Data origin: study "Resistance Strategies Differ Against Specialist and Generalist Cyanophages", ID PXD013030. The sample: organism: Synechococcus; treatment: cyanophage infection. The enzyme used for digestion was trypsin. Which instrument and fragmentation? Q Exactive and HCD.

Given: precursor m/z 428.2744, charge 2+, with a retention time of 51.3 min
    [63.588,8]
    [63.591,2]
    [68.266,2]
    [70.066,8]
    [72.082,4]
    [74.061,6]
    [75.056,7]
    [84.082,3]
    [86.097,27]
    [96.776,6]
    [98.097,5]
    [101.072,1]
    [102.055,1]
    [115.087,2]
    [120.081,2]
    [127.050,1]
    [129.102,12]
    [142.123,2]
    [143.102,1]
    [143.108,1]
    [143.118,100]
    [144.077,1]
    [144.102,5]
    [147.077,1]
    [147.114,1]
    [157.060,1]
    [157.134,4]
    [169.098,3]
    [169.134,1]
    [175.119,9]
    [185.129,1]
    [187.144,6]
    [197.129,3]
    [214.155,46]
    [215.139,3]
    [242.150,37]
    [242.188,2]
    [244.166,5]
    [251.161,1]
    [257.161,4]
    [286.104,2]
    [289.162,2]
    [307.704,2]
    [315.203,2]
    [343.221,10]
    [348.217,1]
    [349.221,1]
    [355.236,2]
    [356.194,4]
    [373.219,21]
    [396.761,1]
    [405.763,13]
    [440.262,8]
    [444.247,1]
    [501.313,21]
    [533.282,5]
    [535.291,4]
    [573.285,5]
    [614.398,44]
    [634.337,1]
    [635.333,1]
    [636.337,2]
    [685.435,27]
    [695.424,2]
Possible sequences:
#1 [Carbamidomethyl]-IAIKPTR 80%
Peaks accounted for:
| m/z | ion |
|---|---|
| 143.118 | a1 |
| 214.155 | a2 |
| 614.398 | y5 |
| 242.150 | b2 |
| 86.097 | imm L/I |
| 685.435 | y6 |
| 501.313 | y4 |
| 373.219 | y3 |
| 343.221 | y6^2+ |
| 175.119 | y1 |
| 70.066 | imm P |
| 74.061 | imm T |
| 356.194 | y3-NH3 |
| 157.134 | int AI-CO |
| 84.082 | imm K-NH3 |
| 242.188 | int IK |
| 307.704 | y5^2+ |
| 355.236 | b3 |
| 185.129 | int AI |
| 251.161 | y4^2+ |